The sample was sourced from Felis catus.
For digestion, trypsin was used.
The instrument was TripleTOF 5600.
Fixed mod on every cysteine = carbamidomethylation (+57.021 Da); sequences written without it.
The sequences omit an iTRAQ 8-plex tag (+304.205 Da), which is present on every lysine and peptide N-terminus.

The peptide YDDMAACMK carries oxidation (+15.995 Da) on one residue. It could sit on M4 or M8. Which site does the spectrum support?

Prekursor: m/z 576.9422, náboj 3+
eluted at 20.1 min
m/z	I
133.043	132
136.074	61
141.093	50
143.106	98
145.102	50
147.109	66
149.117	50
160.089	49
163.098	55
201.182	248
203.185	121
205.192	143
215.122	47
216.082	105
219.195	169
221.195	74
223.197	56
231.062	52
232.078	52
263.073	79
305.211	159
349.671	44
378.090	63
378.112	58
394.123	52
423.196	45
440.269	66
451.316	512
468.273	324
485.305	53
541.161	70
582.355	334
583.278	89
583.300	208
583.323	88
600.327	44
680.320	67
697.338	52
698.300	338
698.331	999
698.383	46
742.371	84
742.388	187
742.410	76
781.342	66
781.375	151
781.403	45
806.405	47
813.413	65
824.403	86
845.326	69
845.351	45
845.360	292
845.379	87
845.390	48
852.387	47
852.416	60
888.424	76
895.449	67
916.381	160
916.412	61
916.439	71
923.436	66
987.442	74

For y2 at 582.355, y3 at 742.388 and b4 at 845.360, M4 gives a match and placement on M8 gives none. The modification is on M4: YDDM(ox)AACMK.

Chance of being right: 99%
Ions assigned: 698.331 (b3), 451.316 (y1), 582.355 (y2), 468.273 (b1), 845.360 (b4), 583.300 (b2), 742.388 (y3), 305.211 (intact tag), 133.043 (imm C(cam)), 987.442 (b6), 680.320 (b3-H2O), 923.436 (b6-CH4SO), 813.413 (y4), 136.074 (imm Y)